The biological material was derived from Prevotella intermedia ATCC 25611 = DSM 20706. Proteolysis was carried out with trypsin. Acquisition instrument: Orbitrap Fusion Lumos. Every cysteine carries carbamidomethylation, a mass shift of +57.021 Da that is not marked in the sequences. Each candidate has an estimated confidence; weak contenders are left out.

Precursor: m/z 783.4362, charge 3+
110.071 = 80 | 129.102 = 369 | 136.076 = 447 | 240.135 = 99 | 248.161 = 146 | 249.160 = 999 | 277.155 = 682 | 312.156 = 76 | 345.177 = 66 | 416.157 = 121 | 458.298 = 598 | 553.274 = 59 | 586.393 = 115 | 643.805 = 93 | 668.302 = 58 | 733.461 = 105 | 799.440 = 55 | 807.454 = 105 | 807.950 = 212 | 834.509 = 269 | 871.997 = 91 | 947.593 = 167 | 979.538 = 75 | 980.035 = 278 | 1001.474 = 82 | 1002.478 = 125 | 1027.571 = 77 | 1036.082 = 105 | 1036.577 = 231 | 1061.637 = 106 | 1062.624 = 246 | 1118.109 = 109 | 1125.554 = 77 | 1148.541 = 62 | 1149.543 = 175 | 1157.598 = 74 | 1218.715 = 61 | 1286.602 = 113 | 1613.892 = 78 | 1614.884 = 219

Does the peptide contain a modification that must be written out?
Yes, list deamidation on N13.

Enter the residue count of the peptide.
Peptide length = 21 residues.

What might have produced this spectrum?
1) IYISEKPGNQGVN[+0.9840]LTFKPITK, fairly confident, 95%

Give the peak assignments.
y1-H2O 129.102
Y immonium 136.076
y2 248.161
a2 249.160
b2 277.155
int(SEK) 345.177
y4 458.298
int(PGNQGV) 553.274
y5 586.393
y6 733.461
y15-NH3 2+ 799.440
y15 2+ 807.950
y7 834.509
y16 2+ 871.997
y8 947.593
y18 2+ 980.035
y19-H2O 2+ 1027.571
y19 2+ 1036.577
y9 1062.624
y20 2+ 1118.109
y11 1218.715
y15 1614.884

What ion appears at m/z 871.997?
Identity of m/z 871.997: y16 2+ - the last 16 residues (KPGNQGVNLTFKPITK), charge 2+.

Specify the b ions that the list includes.
b2.

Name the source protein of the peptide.
BACON domain-containing protein (CTM59_04120, A0A2M8TMX7), residues 320 to 340 (shared; other genes: 12).